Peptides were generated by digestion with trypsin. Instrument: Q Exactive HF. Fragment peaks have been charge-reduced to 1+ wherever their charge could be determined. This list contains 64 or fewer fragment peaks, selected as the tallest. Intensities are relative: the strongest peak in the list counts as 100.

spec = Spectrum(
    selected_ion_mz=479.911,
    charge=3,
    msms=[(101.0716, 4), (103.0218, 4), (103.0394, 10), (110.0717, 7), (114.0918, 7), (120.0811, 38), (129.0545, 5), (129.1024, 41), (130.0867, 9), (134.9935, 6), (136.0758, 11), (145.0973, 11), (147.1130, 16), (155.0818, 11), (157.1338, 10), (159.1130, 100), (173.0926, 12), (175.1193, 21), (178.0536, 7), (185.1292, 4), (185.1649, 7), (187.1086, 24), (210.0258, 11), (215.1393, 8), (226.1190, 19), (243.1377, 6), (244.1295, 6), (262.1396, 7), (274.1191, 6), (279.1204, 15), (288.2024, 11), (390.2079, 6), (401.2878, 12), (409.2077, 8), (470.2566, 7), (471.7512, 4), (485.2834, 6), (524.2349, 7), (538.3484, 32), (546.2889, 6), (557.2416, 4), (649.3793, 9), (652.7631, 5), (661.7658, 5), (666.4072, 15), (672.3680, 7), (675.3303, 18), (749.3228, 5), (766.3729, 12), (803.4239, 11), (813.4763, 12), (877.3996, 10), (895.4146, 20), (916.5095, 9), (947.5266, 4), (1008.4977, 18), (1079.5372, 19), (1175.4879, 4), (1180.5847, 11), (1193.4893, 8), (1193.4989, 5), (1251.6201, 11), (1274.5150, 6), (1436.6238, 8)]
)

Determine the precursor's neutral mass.
Subtract 1.00728 from the m/z and multiply the result by 3: 1436.711 Da.

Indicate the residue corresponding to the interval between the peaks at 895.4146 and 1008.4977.
A gap of 113.0831 fits leucine or isoleucine (L/I), residue mass 113.0841.

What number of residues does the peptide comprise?
13 residues long.

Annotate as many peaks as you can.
[(147.1130, "y1 +K"), (262.1396, "y2 +D"), (409.2077, "y3 +F"), (524.2349, "y4 +D"), (766.3729, "y6 +NK"), (895.4146, "y7 +E"), (1008.4977, "y8 +I"), (1079.5372, "y9 +A"), (1180.5847, "y10 +T"), (1251.6201, "y11 +A"), (187.1086, "b2 +SV"), (129.1024, "y1-H2O"), (130.0867, "y1-NH3"), (244.1295, "y2-H2O"), (877.3996, "y7-H2O"), (159.1130, "a2"), (145.0973, "int(AT-CO)"), (155.0818, "int(AT-H2O)"), (157.1338, "int(AI-CO)"), (173.0926, "int(AT)"), (185.1292, "int(AI)"), (120.0811, "imm F")]

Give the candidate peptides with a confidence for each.
SVATAIENKDFDK
Assignment confidence: confident, 99%
Close rivals: none

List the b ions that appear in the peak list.
b2.

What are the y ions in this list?
y1, y2, y3, y4, y6, y7, y8, y9, y10 and y11.